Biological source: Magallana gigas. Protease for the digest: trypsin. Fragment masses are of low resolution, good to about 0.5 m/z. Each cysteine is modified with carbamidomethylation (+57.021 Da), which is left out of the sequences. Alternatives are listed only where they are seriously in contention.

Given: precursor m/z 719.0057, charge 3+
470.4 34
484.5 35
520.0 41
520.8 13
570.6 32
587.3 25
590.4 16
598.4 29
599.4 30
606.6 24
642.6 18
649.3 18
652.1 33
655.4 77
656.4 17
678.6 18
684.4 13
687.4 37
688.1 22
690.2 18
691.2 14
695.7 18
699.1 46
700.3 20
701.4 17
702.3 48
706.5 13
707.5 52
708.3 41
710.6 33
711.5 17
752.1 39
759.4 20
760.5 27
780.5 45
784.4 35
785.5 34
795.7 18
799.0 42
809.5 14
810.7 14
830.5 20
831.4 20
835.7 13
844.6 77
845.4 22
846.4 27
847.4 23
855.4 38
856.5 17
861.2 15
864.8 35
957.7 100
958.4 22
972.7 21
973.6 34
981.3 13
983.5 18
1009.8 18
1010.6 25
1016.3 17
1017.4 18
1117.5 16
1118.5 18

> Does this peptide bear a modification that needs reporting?
No reportable modification.

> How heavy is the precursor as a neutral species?
Multiplying (m/z − 1.00728) by 3 gives a neutral mass of 2153.995 Da.

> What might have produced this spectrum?
HGQNVFFHATGLSGDNNPSR 0.99

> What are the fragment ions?
520.0: b9²⁺
570.6: b10²⁺
587.3: y5
655.4: b12²⁺
699.1: b13²⁺
702.3: y6
759.4: y7
810.7: y15²⁺
830.5: b7
846.4: y8
981.3: y18²⁺
1009.8: y19²⁺
1016.3: y10
1117.5: y11